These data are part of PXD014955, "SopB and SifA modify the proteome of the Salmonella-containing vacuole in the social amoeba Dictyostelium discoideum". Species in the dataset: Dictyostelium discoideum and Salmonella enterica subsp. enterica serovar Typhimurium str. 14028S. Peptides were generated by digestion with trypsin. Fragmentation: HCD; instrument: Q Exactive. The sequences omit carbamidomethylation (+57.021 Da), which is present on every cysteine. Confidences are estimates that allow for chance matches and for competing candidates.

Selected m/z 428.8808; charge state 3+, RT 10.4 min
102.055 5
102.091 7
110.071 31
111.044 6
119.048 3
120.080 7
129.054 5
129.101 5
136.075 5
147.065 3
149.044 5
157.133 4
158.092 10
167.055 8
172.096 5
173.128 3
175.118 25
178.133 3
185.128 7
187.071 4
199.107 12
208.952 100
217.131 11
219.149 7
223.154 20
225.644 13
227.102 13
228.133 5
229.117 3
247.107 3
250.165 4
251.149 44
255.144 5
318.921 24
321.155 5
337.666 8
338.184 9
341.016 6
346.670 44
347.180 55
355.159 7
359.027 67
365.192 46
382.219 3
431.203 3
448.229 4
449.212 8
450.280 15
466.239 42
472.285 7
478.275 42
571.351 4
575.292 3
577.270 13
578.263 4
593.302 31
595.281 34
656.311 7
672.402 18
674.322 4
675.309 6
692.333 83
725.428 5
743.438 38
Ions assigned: y1+ at 175.118, y2+ at 338.184, y3+ at 466.239, y4+ at 595.281, y5+ at 692.333, y5++ at 346.670, b2+ at 251.149, b3+ at 365.192, b4+ at 478.275, b5+ at 593.302, y1-NH3+ at 158.092, y2-NH3+ at 321.155, y3-H2O+ at 448.229, y3-NH3+ at 449.212, y4-H2O+ at 577.270, y5-H2O+ at 674.322, y5-NH3+ at 675.309, y5-H2O++ at 337.666, b3-H2O+ at 347.180, b5-H2O+ at 575.292, a2+ at 223.154, a4+ at 450.280, int(PE-CO) at 199.107, int(PE) at 227.102, int(LN) at 228.133, int(ID) at 229.117, int(PEQ) at 355.159, imm(E) at 102.055, imm(H) at 110.071, imm(Y) at 136.075
Putative IDs: {"HLNIDPEQYR": "99%"}
Backbone bonds with an ion: 8 of 9; Species: Dictyostelium discoideum